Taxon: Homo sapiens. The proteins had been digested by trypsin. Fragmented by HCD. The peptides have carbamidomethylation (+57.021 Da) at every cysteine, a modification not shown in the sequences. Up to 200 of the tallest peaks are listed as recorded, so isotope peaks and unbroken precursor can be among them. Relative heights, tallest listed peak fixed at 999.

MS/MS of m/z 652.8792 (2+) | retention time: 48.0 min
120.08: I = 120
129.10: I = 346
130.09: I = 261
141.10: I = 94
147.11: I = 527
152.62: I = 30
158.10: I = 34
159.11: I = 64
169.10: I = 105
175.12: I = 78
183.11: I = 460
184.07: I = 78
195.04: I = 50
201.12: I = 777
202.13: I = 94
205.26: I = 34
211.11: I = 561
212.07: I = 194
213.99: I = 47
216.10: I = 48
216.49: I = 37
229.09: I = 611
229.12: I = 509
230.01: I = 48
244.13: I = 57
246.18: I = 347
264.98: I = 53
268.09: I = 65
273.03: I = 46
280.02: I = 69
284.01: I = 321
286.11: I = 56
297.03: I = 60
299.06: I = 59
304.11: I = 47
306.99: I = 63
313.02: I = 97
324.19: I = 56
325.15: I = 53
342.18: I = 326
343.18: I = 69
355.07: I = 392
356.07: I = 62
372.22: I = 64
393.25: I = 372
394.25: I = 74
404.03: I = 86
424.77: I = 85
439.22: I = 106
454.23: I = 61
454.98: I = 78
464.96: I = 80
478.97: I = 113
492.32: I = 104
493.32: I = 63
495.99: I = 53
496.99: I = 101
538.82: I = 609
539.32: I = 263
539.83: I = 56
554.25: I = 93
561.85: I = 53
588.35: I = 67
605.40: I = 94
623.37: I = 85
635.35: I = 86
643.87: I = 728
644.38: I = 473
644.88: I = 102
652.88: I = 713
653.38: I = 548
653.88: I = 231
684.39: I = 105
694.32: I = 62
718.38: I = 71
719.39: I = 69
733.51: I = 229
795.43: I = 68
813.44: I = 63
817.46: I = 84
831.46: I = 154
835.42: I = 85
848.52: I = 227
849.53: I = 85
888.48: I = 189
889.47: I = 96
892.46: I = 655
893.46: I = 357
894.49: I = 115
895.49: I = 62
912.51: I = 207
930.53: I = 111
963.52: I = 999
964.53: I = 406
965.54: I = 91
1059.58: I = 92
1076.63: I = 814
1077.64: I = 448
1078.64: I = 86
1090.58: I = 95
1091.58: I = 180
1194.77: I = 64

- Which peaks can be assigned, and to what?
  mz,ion
147.11,y1 +K
246.18,y2 +V
393.25,y3 +F
492.32,y4 +V
605.40,y5 +L
733.51,y6 +K
848.52,y7 +D
424.77,y7++
1076.63,y9 +LD
538.82,y9++
588.35,y10++ +V
229.12,b2 +[+42.0106]-SV
813.44,b7
912.51,b8 +V
1059.58,b9 +F
129.10,y1-H2O
130.09,y1-NH3
211.11,b2-H2O
324.19,b3-H2O
439.22,b4-H2O
554.25,b5-H2O
795.43,b7-H2O
894.49,b8-H2O
201.12,a2
643.87,precursor-H2O++
652.88,precursor++
244.13,DK internal
120.08,F immonium
202.13,a2 M+1
394.25,y3 M+1
493.32,y4 M+1
539.32,y9++ M+1
539.83,y9++ M+2
644.38,precursor-H2O++ M+1
653.38,precursor++ M+1
653.88,precursor++ M+2
849.53,y7 M+1
895.49,b8-H2O M+1
1077.64,y9 M+1
1078.64,y9 M+2

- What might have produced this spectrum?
  [+42.0106]-SVLDDKLVFVK [0.99]

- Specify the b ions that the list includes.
  b2, b7, b8 and b9.

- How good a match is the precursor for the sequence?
  Compared with the calculated m/z (652.8767), the error amounts to +3.9 ppm.

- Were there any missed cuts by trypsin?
  The chain stayed uncut after K6, which makes 1.